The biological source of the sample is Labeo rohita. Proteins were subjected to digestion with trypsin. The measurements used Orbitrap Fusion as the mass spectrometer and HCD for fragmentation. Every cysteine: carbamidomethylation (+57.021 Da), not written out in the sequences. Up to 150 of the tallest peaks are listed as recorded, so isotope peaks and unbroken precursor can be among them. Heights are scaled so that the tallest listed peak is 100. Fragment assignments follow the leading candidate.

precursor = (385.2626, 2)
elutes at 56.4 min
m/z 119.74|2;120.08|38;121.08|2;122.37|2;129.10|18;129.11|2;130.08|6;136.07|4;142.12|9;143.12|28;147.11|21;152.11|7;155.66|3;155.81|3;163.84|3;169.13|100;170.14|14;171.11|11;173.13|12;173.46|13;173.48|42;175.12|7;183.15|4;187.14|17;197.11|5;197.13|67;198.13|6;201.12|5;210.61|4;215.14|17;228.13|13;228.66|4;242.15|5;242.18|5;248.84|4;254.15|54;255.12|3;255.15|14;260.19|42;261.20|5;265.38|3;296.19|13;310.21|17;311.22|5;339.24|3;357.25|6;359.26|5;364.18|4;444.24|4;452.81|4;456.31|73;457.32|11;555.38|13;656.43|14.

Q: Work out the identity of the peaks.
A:
| m/z | ion |
|---|---|
| 129.10 | y1-H2O+ |
| 130.08 | y1-NH3+ |
| 147.11 | y1+ |
| 187.14 | a2+ |
| 197.13 | b2-H2O+ |
| 198.13 | b2-H2O+ 13C |
| 215.14 | b2+ |
| 228.66 | y4++ |
| 242.18 | y2-H2O+ |
| 260.19 | y2+ |
| 261.20 | y2+ 13C |
| 296.19 | b3-H2O+ |
| 310.21 | internal-PVL |
| 311.22 | internal-PVL 13C |
| 359.26 | y3+ |
| 456.31 | y4+ |
| 457.32 | y4+ 13C |
| 555.38 | y5+ |
| 656.43 | y6+ |

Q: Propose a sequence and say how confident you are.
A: {"LTVPVLK": 0.99}

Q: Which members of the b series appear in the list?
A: b2.

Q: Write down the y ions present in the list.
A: y1, y2, y3, y4, y5 and y6.

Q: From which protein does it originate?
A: ubiquitinyl hydrolase 1 (H4Q32_016587, A0ABQ8M7F3), residues 575 to 581; number of other genes with the same peptide: 1.